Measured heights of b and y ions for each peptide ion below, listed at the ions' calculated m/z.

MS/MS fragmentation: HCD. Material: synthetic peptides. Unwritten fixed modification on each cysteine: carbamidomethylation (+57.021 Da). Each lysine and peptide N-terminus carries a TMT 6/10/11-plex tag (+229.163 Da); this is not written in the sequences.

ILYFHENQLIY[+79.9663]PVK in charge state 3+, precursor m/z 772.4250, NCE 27
286.7021 20 y3²⁺
343.2543 30 b1
376.2757 150 y1
408.2169 30 y4²⁺
452.2681 70 b5²⁺
456.3383 20 b2
464.7590 80 y5²⁺
475.3441 20 y2
516.7894 140 b6²⁺
521.3010 80 y6²⁺
572.3969 719 y3
573.8109 200 b7²⁺
585.3303 20 y7²⁺
619.4017 30 b3
637.8402 859 b8²⁺
642.3517 20 y8²⁺
694.3822 999 b9²⁺
706.8730 10 y9²⁺
750.9243 629 b10²⁺
775.4025 30 y10²⁺
815.4266 559 y4
848.9367 10 y11²⁺
872.4391 480 b11²⁺
903.5290 60 b5
928.5106 310 y5
970.4997 20 b13²⁺
1032.5715 60 b6
1041.5947 140 y6
1146.6145 20 b7
1274.6731 30 b8
1283.6962 20 y8
1387.7572 20 b9

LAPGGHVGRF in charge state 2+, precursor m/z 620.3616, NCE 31
166.0863 150 y1
343.2543 829 b1
379.2088 50 y3
381.7266 380 b6²⁺
413.7196 50 y8²⁺
414.2914 999 b2
431.2608 120 b7²⁺
449.2381 50 y9²⁺
459.7716 110 b8²⁺
478.2773 50 y4
537.8221 649 b9²⁺
615.3362 110 y5
625.3871 100 b5
729.3791 30 y7
762.4460 110 b6
826.4318 919 y8
897.4689 529 y9
918.5359 60 b8

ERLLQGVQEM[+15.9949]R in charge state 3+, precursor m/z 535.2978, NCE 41
175.1190 400 y1
258.1606 999 b2²⁺
314.7026 40 b3²⁺
322.1544 70 y2
359.2128 70 b1
371.2447 50 b4²⁺
435.2740 120 b5²⁺
451.1969 10 y3
463.7847 380 b6²⁺
513.3189 380 b7²⁺
577.3481 599 b8²⁺
579.2555 30 y4
641.8694 350 b9²⁺
735.3454 20 y6
741.4821 40 b4
869.5406 30 b5
926.5621 70 b6
1025.6305 100 b7
1153.6891 20 b8

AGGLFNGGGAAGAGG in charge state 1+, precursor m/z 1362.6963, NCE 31
301.2073 290 b1
358.2288 120 b2
415.2502 330 b3
528.3343 849 b4
574.2579 90 y9
675.4027 689 b5
789.4457 999 b6
846.4671 410 b7
903.4886 390 b8
960.5101 589 b9
1031.5471 809 b10
1102.5842 629 b11
1159.6057 490 b12
1230.6428 370 b13
1287.6643 160 b14

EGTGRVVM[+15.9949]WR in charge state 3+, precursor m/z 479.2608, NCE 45
175.1190 999 y1
359.2128 320 b1
361.1983 320 y2
365.7059 769 b5²⁺
415.2401 190 b6²⁺
416.2343 310 b2
464.7743 230 b7²⁺
508.2337 30 y3
517.2819 390 b3
574.3034 320 b4
730.4045 30 b5
829.4730 20 b6
928.5413 20 b7

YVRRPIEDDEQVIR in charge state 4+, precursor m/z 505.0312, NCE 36
175.1190 589 y1
194.1394 10 y3²⁺
268.8396 10 b4³⁺
288.2030 340 y2
324.7052 30 b3²⁺
381.8994 130 b7³⁺
387.2714 400 y3
393.2336 30 b1
402.7557 30 b4²⁺
420.2417 659 b8³⁺
451.2821 50 b5²⁺
458.5840 999 b9³⁺
501.5982 210 b10³⁺
507.8241 20 b6²⁺
515.3300 280 y4
544.2844 240 b11³⁺
572.3455 50 b7²⁺
577.3072 40 b12³⁺
615.0019 30 b13³⁺
629.8589 130 b8²⁺
644.3726 220 y5
685.3572 10 y11²⁺
687.3724 250 b9²⁺
751.8937 180 b10²⁺
759.3995 200 y6
815.9230 230 b11²⁺
865.4572 30 b12²⁺
874.4265 70 y7
1003.4691 30 y8

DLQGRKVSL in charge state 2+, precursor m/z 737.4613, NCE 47
219.1339 20 y2
345.1971 999 b1
458.2812 300 b2
508.8243 120 y7²⁺
565.3664 150 y8²⁺
586.3398 300 b3
643.3613 130 b4
675.4603 110 y4
799.4623 190 b5
888.5828 30 y6
1016.6414 80 y7
1129.7255 110 y8

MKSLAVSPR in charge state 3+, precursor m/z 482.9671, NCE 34
175.1190 729 y1
272.1717 120 y2
359.2037 80 y3
359.7379 160 b2²⁺
361.2107 60 b1
403.2539 220 b3²⁺
458.2722 120 y4
459.7960 470 b4²⁺
495.3145 999 b5²⁺
529.3093 300 y5
543.8453 270 y8²⁺
544.8488 789 b6²⁺
588.3647 989 b7²⁺
642.3933 80 y6
729.4254 120 y7
805.5006 70 b3

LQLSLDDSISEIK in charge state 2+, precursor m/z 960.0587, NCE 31
343.2543 699 b1
376.2757 999 y1
471.3128 500 b2
489.3598 400 y2
584.3969 500 b3
671.4290 400 b4
705.4344 300 y4
784.5130 300 b5
899.5400 500 b6
905.5505 599 y6
1014.5669 599 b7
1020.5775 500 y7
1135.6044 599 y8
1335.7205 400 y10
1430.7576 100 b11
1448.8046 100 y11
1543.8417 300 b12

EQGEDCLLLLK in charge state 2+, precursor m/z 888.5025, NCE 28
359.2128 460 b1
376.2757 999 y1
487.2714 260 b2
489.3598 569 y2
544.2928 70 b3
602.4438 370 y3
673.3354 150 b4
709.3997 20 y10²⁺
715.5280 150 y4
788.3624 480 b5
828.6120 40 y5
948.3930 70 b6
988.6426 200 y6
1061.4771 100 b7
1103.6696 40 y7
1174.5612 110 b8
1287.6453 70 b9
1289.7336 40 y9
1400.7292 40 b10
1417.7922 20 y10

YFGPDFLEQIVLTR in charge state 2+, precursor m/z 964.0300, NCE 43
175.1190 559 y1
276.1666 120 y2
389.2507 160 y3
393.2336 999 b1
488.3191 150 y4
540.3019 260 b2
597.3234 250 b3
729.4617 270 y6
809.4031 839 b5
858.5043 120 y7
956.4716 579 b6
1069.5555 110 b7
1118.6569 450 y9
1198.5981 200 b8
1330.7366 200 y11
1534.8264 100 y13

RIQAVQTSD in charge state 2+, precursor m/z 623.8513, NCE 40
134.0448 140 y1
221.0768 460 y2
322.1245 80 y3
349.7292 450 b4²⁺
386.2713 170 b1
399.2634 390 b5²⁺
463.2927 999 b6²⁺
499.3554 90 b2
513.8165 200 b7²⁺
557.3325 100 b8²⁺
627.4139 130 b3
698.4510 320 b4
797.5195 330 b5
925.5781 210 b6

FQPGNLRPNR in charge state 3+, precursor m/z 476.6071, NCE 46
175.1190 689 y1
193.6110 30 y3²⁺
271.6615 10 y4²⁺
289.1619 100 y2
328.2036 20 y5²⁺
377.2386 949 b1
385.2250 10 y6²⁺
386.2146 799 y3
413.7357 20 y7²⁺
462.2621 140 y8²⁺
505.2972 999 b2
526.2914 60 y9²⁺
602.3500 20 b3
659.3714 120 b4
773.4144 110 b5
826.4642 10 y7
886.4984 10 b6
923.5170 40 y8